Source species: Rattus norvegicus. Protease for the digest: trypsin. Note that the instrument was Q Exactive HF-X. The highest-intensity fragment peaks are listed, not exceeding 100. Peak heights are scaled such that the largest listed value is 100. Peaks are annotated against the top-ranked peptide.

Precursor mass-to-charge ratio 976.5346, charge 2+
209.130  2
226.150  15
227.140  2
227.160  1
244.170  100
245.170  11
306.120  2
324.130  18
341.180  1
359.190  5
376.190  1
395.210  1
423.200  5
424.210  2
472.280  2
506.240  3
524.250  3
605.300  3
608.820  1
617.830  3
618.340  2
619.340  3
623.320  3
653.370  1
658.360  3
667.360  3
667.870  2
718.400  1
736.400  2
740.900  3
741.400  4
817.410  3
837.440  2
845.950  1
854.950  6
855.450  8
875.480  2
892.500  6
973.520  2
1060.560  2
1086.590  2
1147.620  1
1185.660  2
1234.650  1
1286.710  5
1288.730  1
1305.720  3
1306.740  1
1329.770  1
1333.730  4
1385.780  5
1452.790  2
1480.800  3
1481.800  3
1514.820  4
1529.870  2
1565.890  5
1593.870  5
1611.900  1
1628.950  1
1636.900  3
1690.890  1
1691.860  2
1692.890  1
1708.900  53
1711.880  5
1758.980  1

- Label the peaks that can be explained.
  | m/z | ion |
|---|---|
| 244.170 | y2 |
| 1708.900 | b16 |
| 324.130 | b3 |
| 855.450 | b16++ isotope |
| 892.500 | b8 |
| 854.950 | b16++ |
| 423.200 | b4 |
| 1593.870 | b15 |
| 1565.890 | a15 |
| 359.190 | y3 |
| 1333.730 | b13 |
| 741.400 | b14++ isotope |
| 619.340 | y5 |
| 740.900 | b14++ |
| 658.360 | b13-H2O++ |
| 667.360 | b13++ |
| 1481.800 | b14 isotope |
| 617.830 | b12++ |
| 506.240 | b5-H2O |
| 623.320 | b6 |
| 1305.720 | a13 |
| 524.250 | b5 |
| 1480.800 | b14 |
| 605.300 | b6-H2O |
| 736.400 | b7 |
| 472.280 | y4 |
| 306.120 | b3-H2O |
| 1060.560 | y10 |
| 1452.790 | a14 |
| 1691.860 | b16-NH3 |
| 1529.870 | y14 |
| 875.480 | b8-NH3 |
| 227.140 | y2-NH3 |
| 1611.900 | y15-NH3 |
| 608.820 | b12-H2O++ |
| 1628.950 | y15 |
| 341.180 | y3-H2O |
| 1234.650 | b12 |
| 718.400 | y6 |
| 1690.890 | b16-H2O |
| 1329.770 | y12 |
| 845.950 | b16-H2O++ |
| 1147.620 | b11 |

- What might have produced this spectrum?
  * GHEVTVLRPSASVFLDPK (0.99)